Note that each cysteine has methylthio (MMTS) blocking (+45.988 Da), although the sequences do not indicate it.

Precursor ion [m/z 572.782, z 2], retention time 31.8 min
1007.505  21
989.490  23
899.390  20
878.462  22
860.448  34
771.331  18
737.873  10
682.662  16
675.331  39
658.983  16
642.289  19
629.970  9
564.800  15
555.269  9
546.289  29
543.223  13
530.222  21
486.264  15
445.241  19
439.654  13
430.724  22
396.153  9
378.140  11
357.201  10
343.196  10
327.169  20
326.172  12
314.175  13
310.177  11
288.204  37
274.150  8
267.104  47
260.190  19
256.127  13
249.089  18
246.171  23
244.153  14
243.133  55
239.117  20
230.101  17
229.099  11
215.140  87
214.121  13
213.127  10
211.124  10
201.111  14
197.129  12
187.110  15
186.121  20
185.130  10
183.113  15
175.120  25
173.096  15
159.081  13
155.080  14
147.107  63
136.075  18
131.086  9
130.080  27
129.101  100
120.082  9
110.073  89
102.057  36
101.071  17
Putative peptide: HEEFVEQVK
Reliability: good
PTMs: none
Elemental formula: C51H77N13O17
Theoretical neutral mass: 1143.5560 Da
Share of listed intensity explained: 32%
Backbone bonds with an ion: 7 of 8
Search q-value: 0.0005
Stretches of unproven order: V8-K9
Assigned peaks: 101.071 imm(Q); 102.057 imm(E); 110.073 imm(H); 120.082 imm(F); 129.101 y1-18; 239.117 a2; 378.140 b3-18; 396.153 b3; 543.223 b4; 642.289 b5; 771.331 b6; 860.448 y7-18; 878.462 y7; 899.390 b7; 989.490 y8-18; 1007.505 y8

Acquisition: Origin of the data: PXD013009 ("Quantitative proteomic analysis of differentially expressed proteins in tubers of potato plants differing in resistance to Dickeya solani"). organism=Solanum tuberosum. Conditions of this sample: material: tuber tissue. Digest: trypsin. Spectrometer: Q Exactive.